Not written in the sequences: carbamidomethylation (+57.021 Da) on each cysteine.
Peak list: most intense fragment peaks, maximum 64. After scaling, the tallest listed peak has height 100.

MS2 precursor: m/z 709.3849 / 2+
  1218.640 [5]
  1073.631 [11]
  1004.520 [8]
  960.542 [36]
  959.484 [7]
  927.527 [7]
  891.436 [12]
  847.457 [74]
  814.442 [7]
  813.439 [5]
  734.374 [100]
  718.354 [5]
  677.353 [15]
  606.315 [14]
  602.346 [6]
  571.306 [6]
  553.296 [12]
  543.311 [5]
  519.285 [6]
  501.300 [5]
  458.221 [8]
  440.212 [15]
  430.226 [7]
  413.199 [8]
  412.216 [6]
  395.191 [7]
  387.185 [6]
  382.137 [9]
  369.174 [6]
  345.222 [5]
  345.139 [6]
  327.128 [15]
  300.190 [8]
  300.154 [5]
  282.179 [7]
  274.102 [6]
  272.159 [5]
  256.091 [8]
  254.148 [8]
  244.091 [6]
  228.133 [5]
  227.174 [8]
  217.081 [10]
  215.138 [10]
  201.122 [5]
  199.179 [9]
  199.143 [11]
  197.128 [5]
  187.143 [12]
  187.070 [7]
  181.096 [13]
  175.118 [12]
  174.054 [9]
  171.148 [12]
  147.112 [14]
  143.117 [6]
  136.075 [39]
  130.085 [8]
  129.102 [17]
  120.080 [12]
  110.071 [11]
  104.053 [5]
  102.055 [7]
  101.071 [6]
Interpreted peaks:
* 175.12 = y1
* 187.07 = b2
* 187.14 = int TL-CO
* 197.13 = int TL-H2O
* 199.18 = int LL-CO
* 201.12 = int SL
* 215.14 = int TL
* 227.17 = int LL
* 244.09 = b3
* 254.15 = int GTL-H2O
* 256.09 = int DGT-H2O
* 272.16 = int GTL
* 274.10 = int DGT
* 327.13 = b4-H2O
* 345.14 = b4
* 387.19 = int DGTL
* 430.23 = a5
* 440.21 = b5-H2O
* 458.22 = b5
* 519.29 = y5
* 543.31 = a6
* 553.30 = b6-H2O
* 571.31 = b6
* 606.32 = y6
* 677.35 = y7
* 734.37 = y8
* 847.46 = y9
* 960.54 = y10
* 1073.63 = y11
Match: ADGTLLLGASSLSGR - confident
Formula: C59H104N18O22
Calculated monoisotopic mass: 1416.7573 Da
Mass error: -1.4 ppm
Share of listed intensity explained: 58%
Bonds covered: 10 of 14
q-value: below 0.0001
Taxon: Sparus aurata
Order not fixed by the main ion series: A1-D2, S11-G14

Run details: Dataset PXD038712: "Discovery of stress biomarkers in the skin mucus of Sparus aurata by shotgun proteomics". In terms of species, the sample is from Sparus aurata. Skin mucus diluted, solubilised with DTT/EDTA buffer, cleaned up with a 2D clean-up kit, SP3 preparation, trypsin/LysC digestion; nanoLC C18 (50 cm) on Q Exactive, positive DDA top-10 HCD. Sample conditions: material: skin mucus; treatment: repeated net-handling. Enzyme used for proteolysis: trypsin. Analysis was carried out on Q Exactive.